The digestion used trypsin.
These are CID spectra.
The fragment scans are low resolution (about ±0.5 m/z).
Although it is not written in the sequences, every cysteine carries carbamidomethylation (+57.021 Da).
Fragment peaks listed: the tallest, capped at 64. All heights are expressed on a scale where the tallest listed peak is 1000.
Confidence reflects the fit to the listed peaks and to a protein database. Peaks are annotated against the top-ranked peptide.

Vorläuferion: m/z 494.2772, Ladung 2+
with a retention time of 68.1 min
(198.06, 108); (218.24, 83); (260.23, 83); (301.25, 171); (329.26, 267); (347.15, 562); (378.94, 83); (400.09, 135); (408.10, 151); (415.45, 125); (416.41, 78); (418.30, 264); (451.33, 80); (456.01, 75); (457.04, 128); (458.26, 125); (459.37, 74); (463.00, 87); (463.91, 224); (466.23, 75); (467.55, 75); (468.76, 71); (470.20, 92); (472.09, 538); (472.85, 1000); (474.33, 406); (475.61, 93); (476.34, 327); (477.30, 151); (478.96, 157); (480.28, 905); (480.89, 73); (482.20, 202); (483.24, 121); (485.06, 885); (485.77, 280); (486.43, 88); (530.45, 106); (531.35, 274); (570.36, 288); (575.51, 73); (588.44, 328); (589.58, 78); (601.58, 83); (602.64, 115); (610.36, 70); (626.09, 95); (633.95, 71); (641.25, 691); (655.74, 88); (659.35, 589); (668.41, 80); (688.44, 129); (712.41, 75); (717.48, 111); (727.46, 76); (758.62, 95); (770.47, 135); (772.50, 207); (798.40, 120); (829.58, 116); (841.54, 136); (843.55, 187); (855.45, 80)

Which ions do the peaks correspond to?
218.24 y2, 347.15 y3, 418.30 y4, 531.35 y5, 659.35 y6, 772.50 y7, 843.55 y8, 329.26 b3, 570.36 b5, 641.25 b6, 770.47 b7, 841.54 b8, 198.06 b2-H2O, 301.25 a3, 485.06 parent-H2O++

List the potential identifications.
[Carbamyl]-TAIQIAEAK
Certainty: 0.90

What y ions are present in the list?
y2, y3, y4, y5, y6, y7 and y8.

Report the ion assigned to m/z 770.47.
m/z 770.47 is identified as b7, representing the first 7 residues (TAIQIAE), charge 1+.

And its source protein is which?
Probable L-serine dehydratase, beta chain (sdaAB, O34635), residues 80 to 88.

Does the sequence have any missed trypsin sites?
The peptide contains none.